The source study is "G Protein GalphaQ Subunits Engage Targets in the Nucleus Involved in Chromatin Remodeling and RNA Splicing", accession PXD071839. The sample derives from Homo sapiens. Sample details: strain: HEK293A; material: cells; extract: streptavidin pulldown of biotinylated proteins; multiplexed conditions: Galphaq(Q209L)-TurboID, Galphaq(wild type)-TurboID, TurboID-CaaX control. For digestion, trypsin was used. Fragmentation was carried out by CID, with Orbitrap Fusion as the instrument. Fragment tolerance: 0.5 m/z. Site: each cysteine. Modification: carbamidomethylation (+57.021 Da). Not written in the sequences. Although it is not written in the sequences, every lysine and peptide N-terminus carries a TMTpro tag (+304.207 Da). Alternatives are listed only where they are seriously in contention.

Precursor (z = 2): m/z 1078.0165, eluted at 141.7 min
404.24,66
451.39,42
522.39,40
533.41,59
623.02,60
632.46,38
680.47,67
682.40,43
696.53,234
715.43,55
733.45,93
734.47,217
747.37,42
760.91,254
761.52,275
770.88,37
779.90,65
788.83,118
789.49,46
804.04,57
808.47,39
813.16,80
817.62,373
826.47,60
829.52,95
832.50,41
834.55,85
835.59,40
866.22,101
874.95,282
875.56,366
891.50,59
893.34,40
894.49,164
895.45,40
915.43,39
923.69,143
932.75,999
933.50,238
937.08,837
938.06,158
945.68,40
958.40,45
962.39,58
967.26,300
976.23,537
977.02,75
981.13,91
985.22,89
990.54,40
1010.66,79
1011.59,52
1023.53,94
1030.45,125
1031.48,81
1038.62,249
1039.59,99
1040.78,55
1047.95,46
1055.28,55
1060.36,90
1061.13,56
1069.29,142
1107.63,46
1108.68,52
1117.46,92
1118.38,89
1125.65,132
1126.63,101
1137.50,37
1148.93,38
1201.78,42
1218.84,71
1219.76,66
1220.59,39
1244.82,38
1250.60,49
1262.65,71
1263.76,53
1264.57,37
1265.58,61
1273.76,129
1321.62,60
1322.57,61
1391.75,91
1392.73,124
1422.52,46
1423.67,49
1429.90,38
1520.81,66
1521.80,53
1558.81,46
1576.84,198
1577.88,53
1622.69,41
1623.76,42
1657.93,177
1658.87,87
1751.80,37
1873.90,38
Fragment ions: 522.39 is y4, 893.34 is y7 +EEL, 1030.45 is y8 +H, 1117.46 is y9 +S, 1321.62 is y11 +GF, 1422.52 is y12 +T, 1622.69 is y14 +SL, 1751.80 is y15 +E, 404.24 is b1 +V, 533.41 is b2 +E, 733.45 is b4 +SL, 834.55 is b5 +T, 891.50 is b6 +G, 1038.62 is b7 +F, 1125.65 is b8 +S, 1262.65 is b9 +H, 1391.75 is b10 +E, 696.53 is b10(2+), 1520.81 is b11 +E, 760.91 is b11(2+), 817.62 is b12(2+) +L, 874.95 is b13(2+) +D, 932.75 is b14(2+) +D, 976.23 is b15(2+) +S, 715.43 is b4-H2O, 1107.63 is b8-H2O, 1244.82 is b9-H2O, 1010.66 is a7, 1069.29 is precursor-H2O(2+), 835.59 is b5 iso1, 1031.48 is y8 iso1, 1039.59 is b7 iso1, 1126.63 is b8 iso1, 1263.76 is b9 iso1, 1322.57 is y11 iso1, 1423.67 is y12 iso1, 1521.80 is b11 iso1, 1623.76 is y14 iso1
Proposed peptides:
#1 VESLTGFSHEELDDSW - secure, 99%
Molecular formula: C89[13C]7H140N20[15N]2O34; Precursor mass error: +4.9 ppm; Matched intensity: 45%; Bond coverage: 14 of 15; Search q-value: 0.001; Source protein: Centriole and centriolar satellite protein OFD1 (OFD1, O75665); Neutral mass: 2154.018 Da; Residues the ladder does not order: S3-L4